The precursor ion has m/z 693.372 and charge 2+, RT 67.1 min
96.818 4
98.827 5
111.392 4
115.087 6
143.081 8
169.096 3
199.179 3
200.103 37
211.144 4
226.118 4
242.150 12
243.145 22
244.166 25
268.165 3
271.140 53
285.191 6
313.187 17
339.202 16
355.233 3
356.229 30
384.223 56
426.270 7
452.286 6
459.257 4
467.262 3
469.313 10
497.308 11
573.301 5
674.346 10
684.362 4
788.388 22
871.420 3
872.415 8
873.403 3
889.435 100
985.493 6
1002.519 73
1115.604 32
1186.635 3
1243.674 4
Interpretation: AAGALITNTNSQPK (secure)
Modified residues: none | Calculated mass: 1384.7310 Da | Matched intensity: 89% | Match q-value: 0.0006 | Precursor neutral mass: 1384.729 Da | Termini: one end was not made by the enzyme | Order not shown by the fragments: S11-Q12, P13-K14
Fragment ions: 115.09 (a2), 143.08 (b2), 200.10 (b3), 226.12 (internal QP), 242.15 (internal GAL), 243.15 (a4), 244.17 (y2), 271.14 (b4), 313.19 (internal AGAL), 355.23 (internal GALI), 356.23 (a5), 384.22 (b5), 459.26 (y4), 469.31 (a6), 497.31 (b6), 573.30 (y5), 674.35 (y6), 684.36 (precursor-H2O++), 788.39 (y7), 871.42 (y8-H2O), 872.42 (y8-NH3), 889.44 (y8), 985.49 (y9-NH3), 1002.52 (y9), 1115.60 (y10), 1186.64 (y11)

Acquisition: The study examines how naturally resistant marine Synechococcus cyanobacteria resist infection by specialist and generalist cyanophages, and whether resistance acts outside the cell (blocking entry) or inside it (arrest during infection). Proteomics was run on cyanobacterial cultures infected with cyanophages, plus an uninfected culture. Proteins were digested with trypsin. Instrument: Q Exactive (fragmentation by HCD).